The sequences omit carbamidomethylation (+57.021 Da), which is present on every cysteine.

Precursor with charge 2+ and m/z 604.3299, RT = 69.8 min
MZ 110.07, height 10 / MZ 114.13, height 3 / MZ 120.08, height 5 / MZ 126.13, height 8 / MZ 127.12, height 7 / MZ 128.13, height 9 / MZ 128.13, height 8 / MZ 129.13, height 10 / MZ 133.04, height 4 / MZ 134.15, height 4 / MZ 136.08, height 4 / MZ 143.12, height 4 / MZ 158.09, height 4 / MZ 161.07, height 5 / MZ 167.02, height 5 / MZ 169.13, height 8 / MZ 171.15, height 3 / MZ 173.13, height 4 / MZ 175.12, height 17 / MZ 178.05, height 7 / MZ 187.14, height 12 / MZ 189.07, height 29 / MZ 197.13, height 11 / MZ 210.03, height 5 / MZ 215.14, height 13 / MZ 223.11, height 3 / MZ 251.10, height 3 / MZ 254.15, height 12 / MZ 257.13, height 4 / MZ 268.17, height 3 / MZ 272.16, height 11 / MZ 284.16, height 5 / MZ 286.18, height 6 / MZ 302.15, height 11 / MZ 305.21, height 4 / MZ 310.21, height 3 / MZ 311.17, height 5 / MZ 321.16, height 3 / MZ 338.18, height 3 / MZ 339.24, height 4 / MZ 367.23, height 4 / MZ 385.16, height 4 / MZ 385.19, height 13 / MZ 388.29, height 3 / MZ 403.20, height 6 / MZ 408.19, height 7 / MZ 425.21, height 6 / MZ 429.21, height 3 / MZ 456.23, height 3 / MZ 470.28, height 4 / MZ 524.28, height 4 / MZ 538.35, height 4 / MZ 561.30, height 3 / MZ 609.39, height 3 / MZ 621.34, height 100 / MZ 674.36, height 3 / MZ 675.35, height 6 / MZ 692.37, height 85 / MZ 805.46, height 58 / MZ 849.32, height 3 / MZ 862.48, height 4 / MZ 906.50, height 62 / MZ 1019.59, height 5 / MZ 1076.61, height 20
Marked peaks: 621.34 y5, 692.37 y6, 906.50 y8, 805.46 y7, 189.07 b2, 1076.61 y10, 175.12 y1, 215.14 int. LT, 385.19 b4-18, 254.15 int. GLT-18, 187.14 int. LT-28, 302.15 b3, 197.13 int. PV, 272.16 int. GLT, 169.13 int. PV-28, 408.19 y3-17, 286.18 int. TLA, 403.20 b4, 675.35 y6-17, 425.21 y3, 1019.59 y9, 161.07 a2, 311.17 y5^2+, 284.16 int. PVS, 136.08 Y immonium, 158.09 y1-17, 524.28 y4, 674.36 y6-18, 223.11 int. SY-28, 321.16 y2-17, 338.18 y2, 251.10 int. SY, 268.17 int. APV
Putative IDs:
1) MGLTLAPVSYR 99%
Calculated mass: 1206.6431 Da
Intensity explained: 79%
Backbone bonds with an ion: 10 of 10
Species: Mus musculus
Precursor neutral mass: 1206.645 Da

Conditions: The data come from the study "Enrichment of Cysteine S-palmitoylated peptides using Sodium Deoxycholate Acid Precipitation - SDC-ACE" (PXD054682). The study's record names Acyrthosiphon pisum and Mus musculus. The sample: material: tissue membrane protein fraction (pooled TMT mix of six tissues); tmt channels: kidney, heart, brain, liver, brown adipose tissue, white adipose tissue (2 replicates each), tissue mixture; extract: SDC-ACE enriched de-palmitoylated peptides; method: TMTpro labelling, high pH RP fractionation, Orbitrap Exploris 480, HCD; fraction: high pH fraction 01. Proteins were digested with trypsin. Fragmentation: HCD.